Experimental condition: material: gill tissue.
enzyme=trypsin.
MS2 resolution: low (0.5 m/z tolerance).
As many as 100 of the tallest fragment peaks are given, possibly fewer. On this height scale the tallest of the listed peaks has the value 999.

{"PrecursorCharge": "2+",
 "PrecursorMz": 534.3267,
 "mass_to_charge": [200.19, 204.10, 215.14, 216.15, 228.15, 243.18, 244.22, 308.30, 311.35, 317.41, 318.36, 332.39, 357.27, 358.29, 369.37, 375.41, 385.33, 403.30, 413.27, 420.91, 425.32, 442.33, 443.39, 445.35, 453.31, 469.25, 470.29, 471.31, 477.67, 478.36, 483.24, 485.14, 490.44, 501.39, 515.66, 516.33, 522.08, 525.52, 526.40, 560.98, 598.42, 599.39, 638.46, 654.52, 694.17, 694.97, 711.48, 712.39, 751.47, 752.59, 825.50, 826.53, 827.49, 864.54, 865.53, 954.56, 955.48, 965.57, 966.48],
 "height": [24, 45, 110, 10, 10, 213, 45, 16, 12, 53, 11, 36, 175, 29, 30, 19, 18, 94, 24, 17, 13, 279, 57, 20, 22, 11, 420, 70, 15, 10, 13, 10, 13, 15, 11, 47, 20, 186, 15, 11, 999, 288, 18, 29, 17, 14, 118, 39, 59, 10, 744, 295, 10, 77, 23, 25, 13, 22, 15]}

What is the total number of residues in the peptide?
10 residues long.

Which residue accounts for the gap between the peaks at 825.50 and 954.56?
The residue matching the gap of 129.06 is glutamate (E), residue mass 129.04.

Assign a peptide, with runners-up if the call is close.
LENIPALLGK
Estimated probability: 99%

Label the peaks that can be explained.
y_2 (204.10), y_3 (317.41), y_6 (598.42), y_7 (711.48), y_8 (825.50), y_9 (954.56), b_2 (243.18), b_3 (357.27), b_4 (470.29), b_7 (751.47), b_8 (864.54), b_4-NH3 (453.31), a_2 (215.14), a_4 (442.33), p-H2O++ (525.52), b_3 iso1 (358.29), b_4 iso1 (471.31), y_6 iso1 (599.39), y_7 iso1 (712.39), b_7 iso1 (752.59), y_8 iso1 (826.53), b_8 iso1 (865.53), y_9 iso1 (955.48)

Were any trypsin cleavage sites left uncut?
No.

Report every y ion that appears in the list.
y2, y3, y6, y7, y8 and y9.

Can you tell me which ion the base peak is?
The peak at m/z 598.42 comes from y_6, that is, the last 6 residues (PALLGK), charge 1+.

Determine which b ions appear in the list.
b2, b3, b4, b7 and b8.